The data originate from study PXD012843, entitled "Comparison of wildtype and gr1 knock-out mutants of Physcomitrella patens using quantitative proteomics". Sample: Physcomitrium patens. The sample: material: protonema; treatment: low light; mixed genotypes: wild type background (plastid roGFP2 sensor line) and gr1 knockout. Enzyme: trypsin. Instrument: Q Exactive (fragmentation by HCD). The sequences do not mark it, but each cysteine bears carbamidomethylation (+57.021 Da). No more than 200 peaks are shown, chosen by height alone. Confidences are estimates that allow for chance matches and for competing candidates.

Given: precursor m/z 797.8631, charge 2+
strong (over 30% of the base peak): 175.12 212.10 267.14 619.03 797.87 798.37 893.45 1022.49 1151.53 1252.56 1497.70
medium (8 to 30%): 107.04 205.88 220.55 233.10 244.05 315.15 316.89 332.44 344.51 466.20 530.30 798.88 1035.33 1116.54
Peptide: PGGMTEETFDNLQR, 99%
Modifications: none
Chemical formula: C66H103N19O25S
Error: +1.5 ppm
Bonds covered: 7 of 13
Protein: Large ribosomal subunit protein uL13c (LOC112276834, A0A2K1IH94)
Protein positions: 169-182
Taxon: Physcomitrium patens
Stretches of unproven order: P1-G3, T8-D10, N11-Q13
Fragment ions:
175.12: y1
530.30: y4
893.45: y7
1022.49: y8
1151.53: y9
1252.56: y10
212.10: b3